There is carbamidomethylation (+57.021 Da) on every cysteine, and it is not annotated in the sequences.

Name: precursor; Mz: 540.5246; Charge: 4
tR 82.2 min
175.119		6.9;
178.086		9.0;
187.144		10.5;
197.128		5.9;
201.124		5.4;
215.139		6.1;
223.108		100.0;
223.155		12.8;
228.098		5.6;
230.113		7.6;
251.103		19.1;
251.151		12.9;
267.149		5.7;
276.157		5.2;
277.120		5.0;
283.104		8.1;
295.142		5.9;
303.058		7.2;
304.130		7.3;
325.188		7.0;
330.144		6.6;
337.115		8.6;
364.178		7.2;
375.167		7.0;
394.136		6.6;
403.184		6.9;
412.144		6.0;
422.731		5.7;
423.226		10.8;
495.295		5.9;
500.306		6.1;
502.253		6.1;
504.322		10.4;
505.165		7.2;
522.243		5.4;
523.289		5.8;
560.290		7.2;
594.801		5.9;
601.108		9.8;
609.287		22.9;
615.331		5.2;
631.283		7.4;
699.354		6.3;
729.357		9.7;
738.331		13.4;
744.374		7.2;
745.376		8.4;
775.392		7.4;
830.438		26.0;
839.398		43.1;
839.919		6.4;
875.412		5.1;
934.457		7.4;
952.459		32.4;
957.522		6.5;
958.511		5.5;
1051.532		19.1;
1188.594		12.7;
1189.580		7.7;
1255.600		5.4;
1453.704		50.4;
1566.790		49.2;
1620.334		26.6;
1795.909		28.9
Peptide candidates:
#1 SYLTQLGAHHVLTEGEFEK | 0.99
Formula: C97H147N25O31
Calculated mass: 2158.0695 Da
Error: -0.1 ppm
Share of listed intensity explained: 54%
Bonds covered: 11 of 18
From protein: Enoyl-[acyl-carrier-protein] reductase, mitochondrial (g.20942, A0A1B6EQ08)
Measured neutral mass: 2158.069 Da
Stretches of unproven order: S1-Y2, T4-Q5, G7-H9, L12-T13, G15-E16, E18-K19
Peak labels:
int. LT-CO 187.144
int. LT-H2O 197.128
int. LT 215.139
a2+ 223.108
int. TQ 230.113
b2+ 251.103
y2+ 276.157
int. EF 277.120
int. GAHH 403.184
y3+ 423.226
y10++ 594.801
y5+ 609.287
y6+ 738.331
b7-H2O+ 745.376
y14-NH3++ 775.392
y8-H2O+ 934.457
y8+ 952.459
y9+ 1051.532
y10+ 1188.594
y13+ 1453.704
y14+ 1566.790
y16+ 1795.909

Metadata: Recorded for this sample: organism: Cuerna striata; material: spermatostyles (pooled from several males); extract: SDS-PAGE gel slice, in-gel tryptic digest; fraction: gel slice 3. Protease for the digest: trypsin. Which instrument? Orbitrap Fusion Lumos.